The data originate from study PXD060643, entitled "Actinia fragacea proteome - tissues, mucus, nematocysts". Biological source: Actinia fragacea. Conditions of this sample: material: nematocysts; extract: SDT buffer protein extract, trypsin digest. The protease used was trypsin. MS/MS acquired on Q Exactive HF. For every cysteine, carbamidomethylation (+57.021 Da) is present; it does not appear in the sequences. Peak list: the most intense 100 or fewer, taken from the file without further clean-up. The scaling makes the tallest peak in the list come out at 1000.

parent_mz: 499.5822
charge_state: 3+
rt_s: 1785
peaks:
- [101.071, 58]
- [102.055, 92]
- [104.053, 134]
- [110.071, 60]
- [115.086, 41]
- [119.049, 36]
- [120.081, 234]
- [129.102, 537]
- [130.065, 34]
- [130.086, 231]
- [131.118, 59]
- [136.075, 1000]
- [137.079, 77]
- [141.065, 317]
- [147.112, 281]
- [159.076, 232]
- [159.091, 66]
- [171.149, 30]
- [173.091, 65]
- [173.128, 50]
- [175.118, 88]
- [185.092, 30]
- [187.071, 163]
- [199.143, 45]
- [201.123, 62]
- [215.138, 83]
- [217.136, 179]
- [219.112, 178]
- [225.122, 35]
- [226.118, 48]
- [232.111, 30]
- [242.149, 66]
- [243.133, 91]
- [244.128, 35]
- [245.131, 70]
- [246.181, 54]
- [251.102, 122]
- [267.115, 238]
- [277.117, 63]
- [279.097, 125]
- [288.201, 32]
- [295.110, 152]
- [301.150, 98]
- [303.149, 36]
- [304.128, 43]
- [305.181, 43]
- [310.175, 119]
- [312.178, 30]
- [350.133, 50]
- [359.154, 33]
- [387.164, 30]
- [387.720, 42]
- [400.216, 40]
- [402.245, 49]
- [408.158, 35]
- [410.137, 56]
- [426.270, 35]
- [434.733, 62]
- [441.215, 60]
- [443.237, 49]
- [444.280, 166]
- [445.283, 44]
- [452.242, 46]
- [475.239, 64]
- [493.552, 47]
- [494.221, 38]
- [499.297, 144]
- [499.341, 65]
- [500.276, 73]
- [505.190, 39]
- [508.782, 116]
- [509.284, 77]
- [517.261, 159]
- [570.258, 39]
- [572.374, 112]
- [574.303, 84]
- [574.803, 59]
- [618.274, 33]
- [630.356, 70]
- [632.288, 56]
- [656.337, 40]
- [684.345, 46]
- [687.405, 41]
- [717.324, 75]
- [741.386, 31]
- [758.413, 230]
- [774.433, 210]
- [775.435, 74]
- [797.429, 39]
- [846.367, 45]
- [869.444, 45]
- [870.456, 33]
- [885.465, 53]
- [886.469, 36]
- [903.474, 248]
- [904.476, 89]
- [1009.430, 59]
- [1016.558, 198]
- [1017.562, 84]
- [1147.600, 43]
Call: ADYMLESDKPTVK - 0.99
Theoretical neutral mass: 1495.7228 Da; Share of listed intensity explained: 49%; Precursor neutral mass: 1495.725 Da; Residues whose order the peaks leave open: A1-D2, P10-T11
Peak assignments:
102.055	imm. E
104.053	imm. M
129.102	y1-H2O
130.086	y1-NH3
136.075	imm. Y
137.079	imm. Y 13C
147.112	y1
159.076	a2
187.071	b2
246.181	y2
350.133	b3
387.720	y7 2+
410.137	internal-DYM
426.270	y4-H2O
443.237	y8-H2O 2+
444.280	y4
445.283	y4 13C
452.242	y8 2+
508.782	y9 2+
509.284	y9 2+ 13C
572.374	y5
574.303	y10 2+
574.803	y10 2+ 13C
687.405	y6
774.433	y7
775.435	y7 13C
885.465	y8-H2O
886.469	y8-H2O 13C
903.474	y8
904.476	y8 13C
1016.558	y9
1017.562	y9 13C
1147.600	y10